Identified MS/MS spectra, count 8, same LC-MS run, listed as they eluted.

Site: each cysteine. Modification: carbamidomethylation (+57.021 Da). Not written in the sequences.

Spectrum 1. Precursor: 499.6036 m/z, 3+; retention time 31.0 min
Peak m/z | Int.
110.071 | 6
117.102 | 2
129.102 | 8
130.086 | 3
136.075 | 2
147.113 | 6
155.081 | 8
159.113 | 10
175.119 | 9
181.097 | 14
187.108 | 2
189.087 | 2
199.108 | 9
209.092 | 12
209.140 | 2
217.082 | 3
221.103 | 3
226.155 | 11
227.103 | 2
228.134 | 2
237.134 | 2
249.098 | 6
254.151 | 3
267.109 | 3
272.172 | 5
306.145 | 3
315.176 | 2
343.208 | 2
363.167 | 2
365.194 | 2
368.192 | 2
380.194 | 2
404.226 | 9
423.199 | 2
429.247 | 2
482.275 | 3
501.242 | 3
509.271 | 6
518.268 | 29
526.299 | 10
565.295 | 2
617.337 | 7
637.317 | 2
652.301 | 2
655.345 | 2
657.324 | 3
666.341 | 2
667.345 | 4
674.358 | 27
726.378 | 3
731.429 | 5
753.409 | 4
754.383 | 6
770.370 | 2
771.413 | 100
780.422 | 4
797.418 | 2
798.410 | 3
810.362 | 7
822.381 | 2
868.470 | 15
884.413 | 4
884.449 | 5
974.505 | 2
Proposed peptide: VQHVLHQEPPNAK 90%
Formula: C66H105N21O19; Source protein: Glucosidase II subunit alpha (g.32594, A0A1B6GNL0); Residues the ladder does not order: V1-Q2, V4-Q7, P10-A12
Matched peaks: {"147.11": "y1+", "429.25": "y4+", "526.30": "y5+", "655.35": "y6+", "228.13": "b2+", "365.19": "b3+", "129.10": "y1-H2O+", "130.09": "y1-NH3+", "509.27": "y5-NH3+", "110.07": "H immonium"}

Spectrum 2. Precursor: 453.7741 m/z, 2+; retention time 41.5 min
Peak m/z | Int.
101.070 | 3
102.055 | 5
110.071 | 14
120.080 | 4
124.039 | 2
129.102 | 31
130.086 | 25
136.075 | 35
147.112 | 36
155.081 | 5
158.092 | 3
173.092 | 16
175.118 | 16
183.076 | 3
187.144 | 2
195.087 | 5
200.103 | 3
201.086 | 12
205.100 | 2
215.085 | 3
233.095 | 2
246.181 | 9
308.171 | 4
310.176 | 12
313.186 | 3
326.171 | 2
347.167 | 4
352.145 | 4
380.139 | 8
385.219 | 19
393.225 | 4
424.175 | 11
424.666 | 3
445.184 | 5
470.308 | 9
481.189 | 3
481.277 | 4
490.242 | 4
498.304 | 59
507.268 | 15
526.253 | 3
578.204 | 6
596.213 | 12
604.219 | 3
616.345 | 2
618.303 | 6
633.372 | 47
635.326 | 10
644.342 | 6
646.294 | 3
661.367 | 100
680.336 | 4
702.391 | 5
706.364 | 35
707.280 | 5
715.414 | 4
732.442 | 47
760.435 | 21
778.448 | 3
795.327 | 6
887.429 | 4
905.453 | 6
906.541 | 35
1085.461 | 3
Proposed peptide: RVELYVK 98%
Formula: C42H71N11O11; Source protein: Kinesin motor domain-containing protein (g.34699, A0A1B6G7M4); Residues the ladder does not order: R1-E3
Matched peaks: {"147.11": "y1+", "246.18": "y2+", "385.22": "b3+", "498.30": "b4+", "661.37": "b5+", "760.44": "b6+", "129.10": "y1-H2O+", "130.09": "y1-NH3+", "481.28": "b4-NH3+", "644.34": "b5-NH3+", "470.31": "a4+", "633.37": "a5+", "732.44": "a6+", "906.54": "prec+", "102.06": "E immonium", "136.08": "Y immonium"}
Apparently also in the isolation window: AEAQNFAR, 2+, precursor 453.72. Ions: y1+ 175.12, b2+ 201.09, y3+ 393.23, y4+ 507.27, y5+ 635.33, y6+ 706.36

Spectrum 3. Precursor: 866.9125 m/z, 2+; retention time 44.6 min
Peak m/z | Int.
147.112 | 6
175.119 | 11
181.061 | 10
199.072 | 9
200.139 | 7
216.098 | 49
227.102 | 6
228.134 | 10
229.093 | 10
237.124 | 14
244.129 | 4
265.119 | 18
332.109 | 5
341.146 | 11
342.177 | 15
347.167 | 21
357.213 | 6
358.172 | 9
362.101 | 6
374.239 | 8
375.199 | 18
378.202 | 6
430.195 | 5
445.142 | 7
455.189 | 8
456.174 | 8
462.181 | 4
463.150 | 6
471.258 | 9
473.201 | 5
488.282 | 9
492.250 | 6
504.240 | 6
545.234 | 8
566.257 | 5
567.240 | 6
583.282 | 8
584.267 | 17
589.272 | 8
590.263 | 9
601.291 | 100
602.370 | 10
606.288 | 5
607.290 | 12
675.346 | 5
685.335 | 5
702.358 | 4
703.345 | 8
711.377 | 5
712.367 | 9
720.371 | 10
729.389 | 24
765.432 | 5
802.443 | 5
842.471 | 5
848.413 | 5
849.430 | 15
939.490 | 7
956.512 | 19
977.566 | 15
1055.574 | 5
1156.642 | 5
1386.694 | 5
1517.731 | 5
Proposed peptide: SQMDDTVNLKPENNK 99%
Formula: C70H117N21O28S; Source protein: Uncharacterized protein (g.30735, A0A1B6FGM1); Residues the ladder does not order: S1-Q2
Matched peaks: {"147.11": "y1+", "375.20": "y3+", "504.24": "y4+", "601.29": "y5+", "729.39": "y6+", "842.47": "y7+", "956.51": "y8+", "1055.57": "y9+", "1156.64": "y10+", "1386.69": "y12+", "1517.73": "y13+", "216.10": "b2+", "244.13": "y2-NH3+", "358.17": "y3-NH3+", "583.28": "y5-H2O+", "584.27": "y5-NH3+", "711.38": "y6-H2O+", "712.37": "y6-NH3+", "939.49": "y8-NH3+", "685.34": "y12-NH3++", "199.07": "b2-NH3+", "445.14": "b4-NH3+", "606.29": "b11-H2O++", "200.14": "int NL-CO", "227.10": "int PE", "228.13": "int NL", "229.09": "int NN", "332.11": "int DDT", "341.15": "int PEN", "362.10": "int MDD", "430.20": "int DTVN", "455.19": "int PENN", "463.15": "int MDDT"}

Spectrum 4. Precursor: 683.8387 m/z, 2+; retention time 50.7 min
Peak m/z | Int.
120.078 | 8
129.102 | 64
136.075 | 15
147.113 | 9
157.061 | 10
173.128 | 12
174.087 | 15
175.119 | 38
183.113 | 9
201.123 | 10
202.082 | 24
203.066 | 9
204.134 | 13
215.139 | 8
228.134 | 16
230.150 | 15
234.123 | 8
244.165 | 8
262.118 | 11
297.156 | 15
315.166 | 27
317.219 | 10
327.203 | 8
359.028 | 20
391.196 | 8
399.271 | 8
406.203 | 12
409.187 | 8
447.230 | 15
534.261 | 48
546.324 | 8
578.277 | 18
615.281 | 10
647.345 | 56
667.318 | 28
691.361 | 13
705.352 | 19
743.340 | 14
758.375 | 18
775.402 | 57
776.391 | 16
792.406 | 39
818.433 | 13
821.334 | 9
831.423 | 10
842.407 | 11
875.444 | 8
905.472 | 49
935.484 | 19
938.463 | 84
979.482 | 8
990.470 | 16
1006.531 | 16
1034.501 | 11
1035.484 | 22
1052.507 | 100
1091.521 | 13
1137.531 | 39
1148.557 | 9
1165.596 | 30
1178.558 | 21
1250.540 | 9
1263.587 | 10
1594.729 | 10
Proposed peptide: NSLNYQLSSANR 99%
Formula: C56H91N19O21; Source protein: Serpin domain-containing protein (g.37484, A0A1B6FPB9); Residues the ladder does not order: N1-S2, S9-N11
Matched peaks: {"175.12": "y1+", "447.23": "y4+", "534.26": "y5+", "647.35": "y6+", "775.40": "y7+", "938.46": "y8+", "1052.51": "y9+", "1165.60": "y10+", "202.08": "b2+", "315.17": "b3+", "758.38": "y7-NH3+", "1034.50": "y9-H2O+", "1035.48": "y9-NH3+", "1148.56": "y10-NH3+", "297.16": "b3-H2O+", "174.09": "a2+", "173.13": "int SL-CO", "183.11": "int SL-H2O", "201.12": "int SL", "228.13": "int LN", "391.20": "int LNY", "136.08": "Y immonium"}

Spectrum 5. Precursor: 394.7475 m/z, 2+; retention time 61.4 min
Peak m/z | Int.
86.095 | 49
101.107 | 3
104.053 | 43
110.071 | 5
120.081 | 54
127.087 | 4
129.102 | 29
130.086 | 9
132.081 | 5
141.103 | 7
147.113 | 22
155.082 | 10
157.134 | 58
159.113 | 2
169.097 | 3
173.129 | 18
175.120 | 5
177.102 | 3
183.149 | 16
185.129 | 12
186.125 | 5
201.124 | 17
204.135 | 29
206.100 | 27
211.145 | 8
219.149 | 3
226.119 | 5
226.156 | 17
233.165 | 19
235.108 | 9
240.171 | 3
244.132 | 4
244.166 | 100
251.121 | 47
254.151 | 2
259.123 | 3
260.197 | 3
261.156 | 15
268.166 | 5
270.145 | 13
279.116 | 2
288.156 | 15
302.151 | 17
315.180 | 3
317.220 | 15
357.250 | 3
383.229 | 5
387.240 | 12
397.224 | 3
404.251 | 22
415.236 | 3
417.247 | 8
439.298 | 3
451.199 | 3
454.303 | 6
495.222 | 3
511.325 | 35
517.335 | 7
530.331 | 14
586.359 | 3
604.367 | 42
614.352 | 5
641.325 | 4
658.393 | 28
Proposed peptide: ALSLSLGK 99%
Formula: C35H65N9O11; Source protein: Calponin-homology (CH) domain-containing protein (g.31663, A0A1B6FQG1); Residues the ladder does not order: A1-L2
Matched peaks: {"147.11": "y1+", "204.14": "y2+", "317.22": "y3+", "404.25": "y4+", "517.34": "y5+", "604.37": "y6+", "185.13": "b2+", "129.10": "y1-H2O+", "130.09": "y1-NH3+", "186.13": "y2-H2O+", "586.36": "y6-H2O+", "254.15": "b3-H2O+", "157.13": "a2+", "244.17": "a3+", "270.15": "int SLS-H2O", "288.16": "int SLS", "86.10": "L/I immonium", "101.11": "K immonium"}
Apparently also in the isolation window: MFGPLPK, 2+, precursor 395.22. Ions: b2+ 279.12, y3+ 357.25, y4+ 454.30, y5+ 511.33, y6+ 658.39

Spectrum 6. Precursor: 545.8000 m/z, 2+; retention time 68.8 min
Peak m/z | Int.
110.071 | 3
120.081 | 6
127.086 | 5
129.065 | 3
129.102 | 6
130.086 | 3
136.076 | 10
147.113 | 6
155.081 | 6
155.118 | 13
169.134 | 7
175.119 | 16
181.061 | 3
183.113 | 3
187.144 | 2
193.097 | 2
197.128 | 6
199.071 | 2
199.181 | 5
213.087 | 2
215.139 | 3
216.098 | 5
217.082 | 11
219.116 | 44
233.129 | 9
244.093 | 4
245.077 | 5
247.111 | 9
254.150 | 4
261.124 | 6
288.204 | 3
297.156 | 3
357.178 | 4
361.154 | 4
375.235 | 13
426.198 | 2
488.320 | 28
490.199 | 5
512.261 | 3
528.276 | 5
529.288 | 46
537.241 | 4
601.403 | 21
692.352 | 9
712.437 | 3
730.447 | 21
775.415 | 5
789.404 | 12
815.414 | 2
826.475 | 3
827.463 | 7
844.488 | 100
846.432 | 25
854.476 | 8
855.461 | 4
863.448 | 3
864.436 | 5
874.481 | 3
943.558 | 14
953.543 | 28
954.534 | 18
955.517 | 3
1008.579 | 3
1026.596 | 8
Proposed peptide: M(+15.99)VNEILSLR 99%
Formula: C46H83N13O15S; Source protein: Cilia- and flagella-associated protein 58 central coiled coil domain-containing protein (g.34947, A0A1B6ES40); Residues the ladder does not order: none
Matched peaks: {"175.12": "y1+", "288.20": "y2+", "375.24": "y3+", "488.32": "y4+", "601.40": "y5+", "730.45": "y6+", "844.49": "y7+", "943.56": "y8+", "247.11": "b2+", "361.15": "b3+", "490.20": "b4+", "712.44": "y6-H2O+", "826.48": "y7-H2O+", "827.46": "y7-NH3+", "183.11": "b2-CH4SO+", "297.16": "b3-CH4SO+", "426.20": "b4-CH4SO+", "219.12": "a2+", "216.10": "int NE-CO", "244.09": "int NE", "357.18": "int NEI"}
Apparently also in the isolation window: DEGPYPWAR, 2+, precursor 545.75. Ions: b2+ 245.08, y4+ 529.29, y5+ 692.35, y6+ 789.40, y7+ 846.43

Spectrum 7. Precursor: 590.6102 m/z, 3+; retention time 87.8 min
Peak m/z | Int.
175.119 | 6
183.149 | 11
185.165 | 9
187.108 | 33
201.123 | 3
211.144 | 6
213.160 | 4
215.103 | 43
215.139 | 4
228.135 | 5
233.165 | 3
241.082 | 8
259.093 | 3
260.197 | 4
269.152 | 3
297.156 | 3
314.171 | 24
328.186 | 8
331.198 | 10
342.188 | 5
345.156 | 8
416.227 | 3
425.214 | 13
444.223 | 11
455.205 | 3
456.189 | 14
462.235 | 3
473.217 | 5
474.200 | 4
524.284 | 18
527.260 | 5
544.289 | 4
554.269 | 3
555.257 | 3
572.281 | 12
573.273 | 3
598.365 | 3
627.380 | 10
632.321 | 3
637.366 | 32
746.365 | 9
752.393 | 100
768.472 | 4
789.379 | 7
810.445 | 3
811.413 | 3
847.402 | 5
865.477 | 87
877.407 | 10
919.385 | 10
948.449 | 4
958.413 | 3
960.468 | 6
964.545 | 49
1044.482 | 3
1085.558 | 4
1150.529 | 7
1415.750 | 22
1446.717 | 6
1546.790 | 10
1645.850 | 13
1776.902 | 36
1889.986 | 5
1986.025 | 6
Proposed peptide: FLNNFDAAMNNLEEK 90%
Formula: C77H116N20O26S; Source protein: 1,4-alpha-glucan branching enzyme (g.36444, A0A1B6GZP8); Residues the ladder does not order: F1-A7, N11-K15
Matched peaks: {"632.32": "y5+", "746.37": "y6+", "877.41": "y7+", "948.45": "y8+", "233.17": "a2+"}
Apparently also in the isolation window: DVVIDIVSYR, 2+, precursor 589.82. Ions: y1+ 175.12, b2+ 215.10, b3+ 314.17, y3+ 425.21, y4+ 524.28, y5+ 637.37, y6+ 752.39, y7+ 865.48, y8+ 964.55

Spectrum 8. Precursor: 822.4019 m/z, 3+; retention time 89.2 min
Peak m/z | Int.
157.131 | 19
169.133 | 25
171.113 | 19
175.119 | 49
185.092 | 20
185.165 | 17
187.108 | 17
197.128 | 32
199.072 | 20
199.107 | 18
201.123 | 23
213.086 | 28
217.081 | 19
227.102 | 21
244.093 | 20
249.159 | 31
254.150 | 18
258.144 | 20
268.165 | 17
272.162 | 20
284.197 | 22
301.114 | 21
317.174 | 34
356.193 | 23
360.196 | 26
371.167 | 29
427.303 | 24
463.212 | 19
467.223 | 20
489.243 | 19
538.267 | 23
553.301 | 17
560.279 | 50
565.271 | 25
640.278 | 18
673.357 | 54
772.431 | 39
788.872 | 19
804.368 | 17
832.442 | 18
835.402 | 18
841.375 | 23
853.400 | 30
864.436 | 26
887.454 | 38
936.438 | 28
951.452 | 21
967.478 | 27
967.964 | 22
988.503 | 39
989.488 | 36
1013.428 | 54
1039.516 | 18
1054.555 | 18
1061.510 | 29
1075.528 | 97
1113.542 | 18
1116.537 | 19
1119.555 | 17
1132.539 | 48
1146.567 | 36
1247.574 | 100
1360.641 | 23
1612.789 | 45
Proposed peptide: LGTFFTDAPPSGQASTDVLAENAR 99%
Formula: C107H165N29O38; Source protein: Aspartate/glutamate/uridylate kinase domain-containing protein (g.33599, A0A1B6F4B1); Residues the ladder does not order: L1-G2, F4-A8, P9-Q13, N22-A23
Matched peaks: {"175.12": "y1+", "360.20": "y3+", "489.24": "y4+", "560.28": "y5+", "673.36": "y6+", "772.43": "y7+", "887.45": "y8+", "988.50": "y9+", "1075.53": "y10+", "538.27": "y10++", "1146.57": "y11+", "1612.79": "y16+", "171.11": "b2+", "272.16": "b3+", "853.40": "b8+", "565.27": "y11-NH3++", "254.15": "b3-H2O+", "835.40": "b8-H2O+", "1116.54": "b11-H2O+", "284.20": "int VLA", "467.22": "int PPSGQ"}

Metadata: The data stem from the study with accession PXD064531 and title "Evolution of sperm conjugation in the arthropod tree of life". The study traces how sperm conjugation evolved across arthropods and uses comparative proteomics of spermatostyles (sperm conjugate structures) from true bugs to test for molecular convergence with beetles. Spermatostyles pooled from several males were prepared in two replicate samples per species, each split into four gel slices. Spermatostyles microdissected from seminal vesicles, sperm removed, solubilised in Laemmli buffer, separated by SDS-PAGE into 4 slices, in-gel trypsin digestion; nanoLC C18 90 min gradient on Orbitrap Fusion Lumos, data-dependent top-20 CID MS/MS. Sample details: organism: Cuerna striata; material: spermatostyles (pooled from several males); extract: SDS-PAGE gel slice, in-gel tryptic digest; fraction: gel slice 2. Peptides were produced with trypsin as the protease. Acquisition was done on Orbitrap Fusion Lumos.